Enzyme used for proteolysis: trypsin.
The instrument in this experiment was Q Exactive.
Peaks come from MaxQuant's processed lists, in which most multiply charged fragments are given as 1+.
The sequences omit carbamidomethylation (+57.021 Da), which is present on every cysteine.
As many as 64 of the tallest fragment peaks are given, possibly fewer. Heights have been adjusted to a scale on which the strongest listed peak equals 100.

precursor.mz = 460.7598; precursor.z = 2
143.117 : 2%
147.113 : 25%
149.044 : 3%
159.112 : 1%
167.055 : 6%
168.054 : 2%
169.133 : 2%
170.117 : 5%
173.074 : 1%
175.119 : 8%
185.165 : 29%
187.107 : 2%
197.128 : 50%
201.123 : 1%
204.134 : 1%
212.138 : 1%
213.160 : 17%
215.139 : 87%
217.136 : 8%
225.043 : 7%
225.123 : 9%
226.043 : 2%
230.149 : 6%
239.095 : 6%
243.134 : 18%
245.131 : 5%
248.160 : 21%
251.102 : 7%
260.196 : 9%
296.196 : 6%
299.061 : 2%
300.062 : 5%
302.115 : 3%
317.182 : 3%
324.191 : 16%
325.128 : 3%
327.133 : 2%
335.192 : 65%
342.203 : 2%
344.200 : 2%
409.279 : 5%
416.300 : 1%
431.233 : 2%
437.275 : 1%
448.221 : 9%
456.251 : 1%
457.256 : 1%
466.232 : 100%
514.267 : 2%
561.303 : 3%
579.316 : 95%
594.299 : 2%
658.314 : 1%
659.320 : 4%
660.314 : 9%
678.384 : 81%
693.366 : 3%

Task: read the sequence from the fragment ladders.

The precursor's neutral mass is 919.505 Da, given m/z 460.7598 and charge 2+.

y ions: C-terminus first, starting mass water plus a proton (19.018):
y1 147.113: +128.095 = K
y2 248.160: +101.047 = T
y3 335.192: +87.032 = S
y4 466.232: +131.040 = M
y5 579.316: +113.084 = L/I
y6 678.384: +99.068 = V
Between the last y ion and the whole peptide (MH+): 242.13 = maybe E + L/I, or K + N; order not shown

Here is the b series, read from the N-terminus and starting from a proton (1.007):
b2 243.134: +242.127 = maybe E + L/I, or K + N; order not shown
b3 342.203: +99.069 = V

Result: [242.127]VLMSTK, incomplete where a mass is shown. Leu and Ile weigh the same, so both are written L.

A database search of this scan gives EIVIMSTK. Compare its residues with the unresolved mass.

242.127 = EI (calculated 242.127)
The peptide's calculated mass is 919.505 Da.

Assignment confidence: near certain
Matched peaks: 147.113: y1 | 248.160: y2 | 335.192: y3 | 466.232: y4 | 579.316: y5 | 678.384: y6 | 243.134: b2 | 342.203: b3 | 230.149: y2-H2O | 317.182: y3-H2O | 448.221: y4-H2O | 561.303: y5-H2O | 225.123: b2-H2O | 324.191: b3-H2O | 437.275: b4-H2O | 215.139: a2 | 185.165: int. IV-CO | 213.160: int. IV | 217.136: int. IM-CO | 245.131: int. IM | 344.200: int. VIM | 431.233: int. VIMS